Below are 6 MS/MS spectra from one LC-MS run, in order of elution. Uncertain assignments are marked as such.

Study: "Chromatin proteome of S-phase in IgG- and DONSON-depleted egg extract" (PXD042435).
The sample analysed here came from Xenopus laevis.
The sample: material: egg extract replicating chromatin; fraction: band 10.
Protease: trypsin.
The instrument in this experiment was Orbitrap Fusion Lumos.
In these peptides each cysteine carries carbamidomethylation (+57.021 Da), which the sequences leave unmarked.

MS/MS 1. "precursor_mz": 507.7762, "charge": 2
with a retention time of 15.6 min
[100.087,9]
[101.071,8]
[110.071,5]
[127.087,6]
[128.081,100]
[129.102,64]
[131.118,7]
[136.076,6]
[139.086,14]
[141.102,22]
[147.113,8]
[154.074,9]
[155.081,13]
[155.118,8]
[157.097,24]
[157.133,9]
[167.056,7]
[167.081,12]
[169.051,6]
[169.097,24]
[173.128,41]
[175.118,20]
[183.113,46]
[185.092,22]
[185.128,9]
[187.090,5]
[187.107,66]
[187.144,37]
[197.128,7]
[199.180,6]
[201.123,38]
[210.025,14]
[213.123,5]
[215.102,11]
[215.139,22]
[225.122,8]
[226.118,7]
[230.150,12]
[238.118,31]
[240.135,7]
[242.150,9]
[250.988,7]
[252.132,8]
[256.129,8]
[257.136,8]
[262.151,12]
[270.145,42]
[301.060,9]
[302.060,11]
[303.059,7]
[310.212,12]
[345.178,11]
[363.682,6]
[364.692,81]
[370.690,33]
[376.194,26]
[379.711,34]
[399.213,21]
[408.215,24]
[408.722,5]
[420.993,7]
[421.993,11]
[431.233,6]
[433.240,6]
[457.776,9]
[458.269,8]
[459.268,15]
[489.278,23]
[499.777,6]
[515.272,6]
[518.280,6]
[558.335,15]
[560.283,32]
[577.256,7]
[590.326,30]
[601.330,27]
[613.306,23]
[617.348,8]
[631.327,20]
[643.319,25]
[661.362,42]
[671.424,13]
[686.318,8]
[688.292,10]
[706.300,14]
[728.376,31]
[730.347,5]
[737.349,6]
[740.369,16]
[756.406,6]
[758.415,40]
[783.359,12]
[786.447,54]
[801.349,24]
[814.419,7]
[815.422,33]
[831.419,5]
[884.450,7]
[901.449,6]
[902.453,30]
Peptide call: unassigned

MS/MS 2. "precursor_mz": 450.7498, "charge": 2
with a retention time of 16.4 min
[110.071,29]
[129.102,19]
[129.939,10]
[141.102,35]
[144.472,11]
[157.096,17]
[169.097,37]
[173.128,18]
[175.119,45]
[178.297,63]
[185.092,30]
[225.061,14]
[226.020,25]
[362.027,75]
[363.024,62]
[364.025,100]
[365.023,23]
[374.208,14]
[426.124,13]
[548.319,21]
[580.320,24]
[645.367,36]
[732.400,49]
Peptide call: APSPPLYR
Certainty: 0.90
PTMs: none
Bond coverage: 4 of 7
Annotated peaks: 732.40 is y6, 175.12 is y1, 169.10 is b2, 645.37 is y5, 141.10 is a2, 548.32 is y4, 374.21 is internal PLY

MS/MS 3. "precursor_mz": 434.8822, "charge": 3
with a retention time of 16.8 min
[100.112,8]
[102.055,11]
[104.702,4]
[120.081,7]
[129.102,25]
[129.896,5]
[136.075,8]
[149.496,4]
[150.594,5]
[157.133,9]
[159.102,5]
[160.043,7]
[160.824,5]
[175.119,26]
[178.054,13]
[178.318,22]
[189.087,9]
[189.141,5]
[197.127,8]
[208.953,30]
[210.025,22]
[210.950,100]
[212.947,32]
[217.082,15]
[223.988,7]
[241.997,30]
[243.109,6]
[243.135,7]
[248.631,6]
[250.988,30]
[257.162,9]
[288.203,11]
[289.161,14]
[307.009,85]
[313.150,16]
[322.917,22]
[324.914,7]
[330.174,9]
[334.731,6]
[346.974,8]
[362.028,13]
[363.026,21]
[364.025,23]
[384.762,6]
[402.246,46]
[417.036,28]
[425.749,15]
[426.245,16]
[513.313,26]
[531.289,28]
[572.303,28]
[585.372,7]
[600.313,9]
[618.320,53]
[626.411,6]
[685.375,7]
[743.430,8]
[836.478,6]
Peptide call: not identified

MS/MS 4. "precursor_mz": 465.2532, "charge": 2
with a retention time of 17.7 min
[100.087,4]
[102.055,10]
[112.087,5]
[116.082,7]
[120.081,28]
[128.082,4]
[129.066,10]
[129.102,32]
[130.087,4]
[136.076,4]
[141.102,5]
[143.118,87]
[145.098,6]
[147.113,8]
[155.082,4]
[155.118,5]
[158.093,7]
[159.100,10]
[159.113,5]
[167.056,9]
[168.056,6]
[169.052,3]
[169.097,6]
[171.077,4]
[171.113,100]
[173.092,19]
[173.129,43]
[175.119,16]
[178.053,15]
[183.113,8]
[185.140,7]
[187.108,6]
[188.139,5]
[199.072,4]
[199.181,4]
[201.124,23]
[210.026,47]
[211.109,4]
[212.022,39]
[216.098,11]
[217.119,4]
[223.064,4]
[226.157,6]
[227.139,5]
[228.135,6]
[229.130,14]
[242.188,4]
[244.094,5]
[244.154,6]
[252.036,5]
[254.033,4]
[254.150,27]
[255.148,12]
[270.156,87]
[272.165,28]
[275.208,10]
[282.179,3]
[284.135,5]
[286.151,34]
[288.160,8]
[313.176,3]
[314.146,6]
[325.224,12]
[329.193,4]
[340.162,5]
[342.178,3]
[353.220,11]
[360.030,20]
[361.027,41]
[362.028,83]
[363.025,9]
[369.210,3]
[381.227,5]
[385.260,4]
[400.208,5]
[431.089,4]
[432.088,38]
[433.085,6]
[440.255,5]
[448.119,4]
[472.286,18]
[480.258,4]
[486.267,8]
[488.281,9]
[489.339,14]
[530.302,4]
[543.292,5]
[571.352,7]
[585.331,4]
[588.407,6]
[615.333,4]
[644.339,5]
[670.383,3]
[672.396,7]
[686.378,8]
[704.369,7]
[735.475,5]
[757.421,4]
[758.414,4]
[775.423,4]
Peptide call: no peptide assigned

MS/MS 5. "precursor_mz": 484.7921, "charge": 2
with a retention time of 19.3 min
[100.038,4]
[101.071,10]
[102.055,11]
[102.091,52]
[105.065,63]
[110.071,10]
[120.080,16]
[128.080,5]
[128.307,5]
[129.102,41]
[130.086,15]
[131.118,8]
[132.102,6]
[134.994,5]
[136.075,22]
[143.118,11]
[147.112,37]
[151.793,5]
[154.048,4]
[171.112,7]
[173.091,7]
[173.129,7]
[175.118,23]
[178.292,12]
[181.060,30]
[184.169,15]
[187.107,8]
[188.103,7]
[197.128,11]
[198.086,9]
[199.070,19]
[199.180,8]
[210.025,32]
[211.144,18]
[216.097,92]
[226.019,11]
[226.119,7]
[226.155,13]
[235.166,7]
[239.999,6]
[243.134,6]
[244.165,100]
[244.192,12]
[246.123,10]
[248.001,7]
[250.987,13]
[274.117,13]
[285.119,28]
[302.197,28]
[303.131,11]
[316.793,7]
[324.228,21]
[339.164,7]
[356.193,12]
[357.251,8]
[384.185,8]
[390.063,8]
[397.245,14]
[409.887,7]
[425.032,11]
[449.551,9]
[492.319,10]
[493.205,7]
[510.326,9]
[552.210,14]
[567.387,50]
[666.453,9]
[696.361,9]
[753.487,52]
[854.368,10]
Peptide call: SQSVPLIPK
Certainty: 0.95
PTMs: none
Bond coverage: 6 of 8
Species: Xenopus laevis
Annotated peaks: 244.17 is y2, 216.10 is b2, 753.49 is y7, 567.39 is y5, 129.10 is y1-18, 147.11 is y1, 285.12 is b3-18, 324.23 is internal PLI, 199.07 is b2-17, 130.09 is y1-17, 397.25 is internal SVPL, 226.16 is y2-18, 303.13 is b3, 101.07 is Imm-Q, 666.45 is y6, 198.09 is b2-18, 357.25 is y3, 384.19 is b4-18, 188.10 is a2

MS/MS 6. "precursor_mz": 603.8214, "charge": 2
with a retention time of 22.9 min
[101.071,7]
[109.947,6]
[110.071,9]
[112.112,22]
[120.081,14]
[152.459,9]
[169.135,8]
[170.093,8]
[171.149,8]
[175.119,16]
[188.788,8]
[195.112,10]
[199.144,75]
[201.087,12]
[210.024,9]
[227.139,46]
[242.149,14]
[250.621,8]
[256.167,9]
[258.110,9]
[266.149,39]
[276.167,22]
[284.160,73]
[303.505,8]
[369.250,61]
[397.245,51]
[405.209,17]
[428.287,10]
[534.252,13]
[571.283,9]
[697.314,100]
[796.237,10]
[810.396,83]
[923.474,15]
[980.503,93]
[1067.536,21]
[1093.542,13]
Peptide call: unidentified